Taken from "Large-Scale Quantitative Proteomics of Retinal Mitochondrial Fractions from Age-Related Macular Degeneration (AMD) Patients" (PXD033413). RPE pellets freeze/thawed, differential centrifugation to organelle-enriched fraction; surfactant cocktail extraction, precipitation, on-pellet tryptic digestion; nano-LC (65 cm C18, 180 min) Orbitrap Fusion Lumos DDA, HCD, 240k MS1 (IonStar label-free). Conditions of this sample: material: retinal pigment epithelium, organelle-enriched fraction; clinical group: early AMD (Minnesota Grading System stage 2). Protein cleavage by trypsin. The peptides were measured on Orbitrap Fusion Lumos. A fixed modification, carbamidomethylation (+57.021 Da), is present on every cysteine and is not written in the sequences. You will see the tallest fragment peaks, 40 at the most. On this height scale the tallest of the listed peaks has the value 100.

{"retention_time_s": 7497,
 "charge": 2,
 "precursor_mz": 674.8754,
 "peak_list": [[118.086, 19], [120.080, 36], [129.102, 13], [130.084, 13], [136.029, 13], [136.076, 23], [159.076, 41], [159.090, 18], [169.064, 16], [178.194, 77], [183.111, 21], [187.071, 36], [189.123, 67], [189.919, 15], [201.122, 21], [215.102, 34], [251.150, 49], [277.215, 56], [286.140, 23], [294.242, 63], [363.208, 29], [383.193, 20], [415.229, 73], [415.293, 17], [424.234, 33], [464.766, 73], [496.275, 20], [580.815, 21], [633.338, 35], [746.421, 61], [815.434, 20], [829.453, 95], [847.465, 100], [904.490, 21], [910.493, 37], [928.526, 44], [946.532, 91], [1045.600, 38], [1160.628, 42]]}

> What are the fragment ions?
118.086 y1; 189.123 y2; 251.150 b2; 633.338 b6; 746.421 b7; 847.465 b8; 424.234 b8^2+; 946.532 b9; 1045.600 b10; 1160.628 b11; 580.815 b11^2+; 286.140 y3-H2O; 829.453 b8-H2O; 415.229 b8-H2O^2+; 928.526 b9-H2O; 464.766 b9-H2O^2+; 159.076 internal-DA-CO; 183.111 internal-TV-H2O; 187.071 internal-DA; 201.122 internal-TV; 215.102 internal-VD; 383.193 internal-PGDL; 496.275 internal-PGDLI

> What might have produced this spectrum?
1. LHPGDLITVVDAV: high

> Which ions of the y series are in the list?
y1 and y2.

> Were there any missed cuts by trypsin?
No missed sites.